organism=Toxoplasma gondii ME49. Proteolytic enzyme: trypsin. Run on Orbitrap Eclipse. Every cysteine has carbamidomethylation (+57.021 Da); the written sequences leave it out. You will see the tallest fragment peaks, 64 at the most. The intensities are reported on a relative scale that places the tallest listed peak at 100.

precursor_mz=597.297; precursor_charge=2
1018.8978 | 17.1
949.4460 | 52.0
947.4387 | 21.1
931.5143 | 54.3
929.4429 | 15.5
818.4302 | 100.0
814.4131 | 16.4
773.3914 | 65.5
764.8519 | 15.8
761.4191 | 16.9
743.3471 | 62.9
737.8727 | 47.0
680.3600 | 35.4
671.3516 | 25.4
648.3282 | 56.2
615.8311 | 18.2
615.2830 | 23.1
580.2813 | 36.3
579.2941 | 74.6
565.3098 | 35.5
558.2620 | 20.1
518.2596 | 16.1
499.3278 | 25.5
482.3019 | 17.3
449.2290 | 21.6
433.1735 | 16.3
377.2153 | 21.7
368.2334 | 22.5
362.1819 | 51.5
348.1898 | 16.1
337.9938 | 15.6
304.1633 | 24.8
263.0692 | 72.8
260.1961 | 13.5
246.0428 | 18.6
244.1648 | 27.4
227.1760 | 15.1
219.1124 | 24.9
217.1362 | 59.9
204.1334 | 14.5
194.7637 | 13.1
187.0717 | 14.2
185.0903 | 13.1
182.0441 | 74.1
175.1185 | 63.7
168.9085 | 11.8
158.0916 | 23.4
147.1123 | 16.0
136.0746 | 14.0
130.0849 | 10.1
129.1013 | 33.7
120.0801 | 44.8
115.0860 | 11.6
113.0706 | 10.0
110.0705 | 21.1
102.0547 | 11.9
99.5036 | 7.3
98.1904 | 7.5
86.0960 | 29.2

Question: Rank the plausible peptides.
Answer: DM(+15.99)IGIAQTGSGK (prob. 99%)

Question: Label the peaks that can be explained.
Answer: 86.0960: imm. L/I; 129.1013: y1-H2O; 130.0849: y1-NH3; 147.1123: y1; 204.1334: y2; 263.0692: b2; 348.1898: y4; 433.1735: b4; 449.2290: y5; 648.3282: y7; 761.4191: y8; 818.4302: y9; 931.5143: y10

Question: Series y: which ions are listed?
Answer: y1, y2, y4, y5, y7, y8, y9 and y10.

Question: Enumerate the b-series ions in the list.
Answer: b2 and b4.

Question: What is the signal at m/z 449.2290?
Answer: m/z 449.2290 is y5: the last 5 residues (TGSGK), charge 1+.

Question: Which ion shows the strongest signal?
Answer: At m/z 818.4302: y9, corresponding to the last 9 residues (GIAQTGSGK), charge 1+.